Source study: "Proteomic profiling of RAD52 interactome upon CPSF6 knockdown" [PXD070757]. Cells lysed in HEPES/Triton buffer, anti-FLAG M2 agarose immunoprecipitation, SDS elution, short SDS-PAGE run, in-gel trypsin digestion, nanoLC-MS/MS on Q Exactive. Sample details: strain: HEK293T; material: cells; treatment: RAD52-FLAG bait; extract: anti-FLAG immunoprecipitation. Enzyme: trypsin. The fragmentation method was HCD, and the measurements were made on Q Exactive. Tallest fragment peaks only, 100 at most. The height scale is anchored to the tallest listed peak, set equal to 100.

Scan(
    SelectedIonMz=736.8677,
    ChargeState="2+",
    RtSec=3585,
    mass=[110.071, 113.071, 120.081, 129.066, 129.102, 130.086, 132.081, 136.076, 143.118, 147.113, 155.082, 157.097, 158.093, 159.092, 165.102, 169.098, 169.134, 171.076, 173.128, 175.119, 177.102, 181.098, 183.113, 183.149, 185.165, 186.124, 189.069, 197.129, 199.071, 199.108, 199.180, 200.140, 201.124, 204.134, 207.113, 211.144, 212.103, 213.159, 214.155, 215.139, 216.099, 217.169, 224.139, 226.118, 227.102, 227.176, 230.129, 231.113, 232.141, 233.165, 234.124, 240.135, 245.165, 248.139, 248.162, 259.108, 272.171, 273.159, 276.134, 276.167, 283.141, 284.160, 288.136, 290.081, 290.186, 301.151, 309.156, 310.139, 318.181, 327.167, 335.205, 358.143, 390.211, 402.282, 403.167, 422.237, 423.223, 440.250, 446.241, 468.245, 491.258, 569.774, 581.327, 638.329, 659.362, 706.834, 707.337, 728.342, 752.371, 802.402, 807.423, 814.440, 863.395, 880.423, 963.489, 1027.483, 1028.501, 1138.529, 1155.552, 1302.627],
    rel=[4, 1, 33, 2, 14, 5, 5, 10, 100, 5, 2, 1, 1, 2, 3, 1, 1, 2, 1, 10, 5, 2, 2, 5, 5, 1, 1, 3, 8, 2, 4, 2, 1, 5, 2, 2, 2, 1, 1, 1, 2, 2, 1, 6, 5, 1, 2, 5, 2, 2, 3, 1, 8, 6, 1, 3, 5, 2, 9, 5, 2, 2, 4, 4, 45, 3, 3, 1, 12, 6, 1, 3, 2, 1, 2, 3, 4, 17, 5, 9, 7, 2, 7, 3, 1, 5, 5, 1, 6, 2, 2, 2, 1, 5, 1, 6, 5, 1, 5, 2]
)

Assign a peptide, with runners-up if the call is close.
[Carbamidomethyl]-IFQFQNFTNTR (strong, 85%); or none of these (very weak, 15%)

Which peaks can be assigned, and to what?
[(143.12, "a_1"), (290.19, "a_2"), (120.08, "immonium F"), (318.18, "b_2"), (175.12, "y_1"), (276.13, "int(FQ)"), (491.26, "y_4"), (248.14, "int(FQ-28)"), (752.37, "y_6"), (1155.55, "y_9"), (880.42, "y_7"), (276.17, "y_2"), (446.24, "b_3"), (638.33, "y_5"), (216.10, "int(TN)"), (390.21, "y_3"), (569.77, "y_9-17(2+)"), (1302.63, "y_10"), (158.09, "y_1-17"), (863.40, "y_7-17"), (1138.53, "y_9-17")]

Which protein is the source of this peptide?
Pre-rRNA-processing protein TSR1 homolog (TSR1, Q2NL82), residues 527 to 537.

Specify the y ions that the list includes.
y1, y2, y3, y4, y5, y6, y7, y9 and y10.